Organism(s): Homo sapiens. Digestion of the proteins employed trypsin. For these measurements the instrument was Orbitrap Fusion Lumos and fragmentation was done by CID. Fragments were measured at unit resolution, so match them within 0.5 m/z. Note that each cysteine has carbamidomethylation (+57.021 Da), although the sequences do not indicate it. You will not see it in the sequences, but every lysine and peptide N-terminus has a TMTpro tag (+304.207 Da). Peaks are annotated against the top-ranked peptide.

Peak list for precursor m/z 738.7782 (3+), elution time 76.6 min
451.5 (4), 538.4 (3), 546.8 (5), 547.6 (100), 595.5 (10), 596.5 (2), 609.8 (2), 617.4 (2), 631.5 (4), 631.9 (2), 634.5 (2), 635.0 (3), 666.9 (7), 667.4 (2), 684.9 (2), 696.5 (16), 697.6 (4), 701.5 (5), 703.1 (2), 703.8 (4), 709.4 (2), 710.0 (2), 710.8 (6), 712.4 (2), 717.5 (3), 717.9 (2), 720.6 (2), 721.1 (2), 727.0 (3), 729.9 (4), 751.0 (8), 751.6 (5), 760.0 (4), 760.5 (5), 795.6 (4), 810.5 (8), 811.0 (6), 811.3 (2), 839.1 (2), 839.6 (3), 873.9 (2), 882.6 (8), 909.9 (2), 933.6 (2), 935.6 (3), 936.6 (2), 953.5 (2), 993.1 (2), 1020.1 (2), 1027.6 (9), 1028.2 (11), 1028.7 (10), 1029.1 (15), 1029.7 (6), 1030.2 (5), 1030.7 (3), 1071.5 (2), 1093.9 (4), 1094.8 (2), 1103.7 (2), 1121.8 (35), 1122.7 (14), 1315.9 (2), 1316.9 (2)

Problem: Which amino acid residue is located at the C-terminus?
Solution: K (lysine).

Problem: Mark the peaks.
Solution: 451.5 -> y1; 538.4 -> y2; 547.6 -> b4++; 595.5 -> y3; 596.5 -> y3 isotope; 631.5 -> b6++; 696.5 -> y4; 697.6 -> y4 isotope; 751.0 -> b9-H2O++; 760.0 -> b9++; 795.6 -> y5; 810.5 -> b10++; 839.1 -> b11++; 953.5 -> y7; 1093.9 -> b4; 1094.8 -> b4 isotope; 1121.8 -> y9; 1122.7 -> y9 isotope

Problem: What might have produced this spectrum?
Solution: QKLDPAASVTGSK (confidence 99%)

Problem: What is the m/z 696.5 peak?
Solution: That's y4 at m/z 696.5, in other words the last 4 residues (TGSK), charge 1+.